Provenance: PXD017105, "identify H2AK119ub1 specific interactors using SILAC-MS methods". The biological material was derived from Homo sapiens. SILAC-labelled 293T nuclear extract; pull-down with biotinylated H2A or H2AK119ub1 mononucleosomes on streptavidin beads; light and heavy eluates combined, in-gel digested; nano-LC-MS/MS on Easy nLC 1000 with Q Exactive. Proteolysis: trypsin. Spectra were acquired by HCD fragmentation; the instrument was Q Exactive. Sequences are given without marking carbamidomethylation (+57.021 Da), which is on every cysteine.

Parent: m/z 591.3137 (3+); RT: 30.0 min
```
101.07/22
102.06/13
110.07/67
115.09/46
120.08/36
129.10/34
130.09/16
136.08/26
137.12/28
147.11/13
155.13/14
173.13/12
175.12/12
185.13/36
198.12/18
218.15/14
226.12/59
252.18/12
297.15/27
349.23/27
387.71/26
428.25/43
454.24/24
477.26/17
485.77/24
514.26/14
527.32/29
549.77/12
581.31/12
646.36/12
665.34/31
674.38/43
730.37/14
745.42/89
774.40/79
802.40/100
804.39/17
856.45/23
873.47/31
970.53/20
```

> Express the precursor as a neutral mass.
By the relation M = (m/z − 1.00728) × 3, M is 1770.919 Da.

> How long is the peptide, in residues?
It has 15 residues.

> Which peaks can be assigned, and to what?
185.13 is y1, 428.25 is y4, 527.32 is y5, 674.38 is y6, 745.42 is y7, 873.47 is y8, 970.53 is y9, 485.77 is y9 2+, 454.24 is b3, 665.34 is b5, 802.40 is b6, 514.26 is b8 2+, 549.77 is b9 2+, 856.45 is y8-NH3, 477.26 is y9-NH3 2+, 774.40 is a6, 198.12 is int. PQ-CO, 226.12 is int. PQ, 297.15 is int. PQA, 101.07 is Q immonium, 110.07 is H immonium, 120.08 is F immonium

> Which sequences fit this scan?
TWR[Label:13C(6)15N(4)]PNHPQAFVGSVR[Label:13C(6)15N(4)]
Confidence in the match: near certain, 99%